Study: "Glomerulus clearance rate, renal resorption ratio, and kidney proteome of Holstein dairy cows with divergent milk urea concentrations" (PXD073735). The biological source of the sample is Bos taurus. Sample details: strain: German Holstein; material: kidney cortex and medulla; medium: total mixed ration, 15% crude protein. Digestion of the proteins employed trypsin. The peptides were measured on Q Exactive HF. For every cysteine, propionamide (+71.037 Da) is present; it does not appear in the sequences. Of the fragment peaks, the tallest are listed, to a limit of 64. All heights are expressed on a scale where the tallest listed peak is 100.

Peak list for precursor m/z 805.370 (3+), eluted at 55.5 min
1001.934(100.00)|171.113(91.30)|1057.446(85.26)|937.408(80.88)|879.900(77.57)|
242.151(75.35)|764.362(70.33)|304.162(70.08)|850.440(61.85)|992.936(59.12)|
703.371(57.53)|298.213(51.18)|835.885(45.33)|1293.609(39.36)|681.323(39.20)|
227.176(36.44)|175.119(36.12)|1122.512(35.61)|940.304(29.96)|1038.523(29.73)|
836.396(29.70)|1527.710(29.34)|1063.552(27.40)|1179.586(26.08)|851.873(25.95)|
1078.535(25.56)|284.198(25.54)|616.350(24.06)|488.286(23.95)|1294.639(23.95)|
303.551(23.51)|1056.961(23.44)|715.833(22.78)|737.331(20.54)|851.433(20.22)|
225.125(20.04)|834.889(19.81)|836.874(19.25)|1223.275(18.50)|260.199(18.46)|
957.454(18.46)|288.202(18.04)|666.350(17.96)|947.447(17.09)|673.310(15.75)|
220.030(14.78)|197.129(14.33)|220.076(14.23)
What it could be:
  AVLQEN(+0.98)GCPHDDNVFSQAELR (prob. 0.99)
Modified residues: deamidation on N6 | Matched intensity: 60% | Backbone bonds with an ion: 15 of 20 | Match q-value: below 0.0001
Ions assigned:
ion	m/z
y17++	1001.934
b2+	171.113
y18-NH3++	1057.446
y16++	937.408
y15++	879.900
internal LQ	242.151
y13++	764.362
y7+	850.440
y17-H2O++	992.936
y6+	703.371
y11+	1293.609
y1+	175.119
y19++	1122.512
y13+	1527.710
y9+	1063.552
b3+	284.198
y5+	616.350
y4+	488.286
y18-H2O++	1056.961
y12++	715.833
y2+	288.202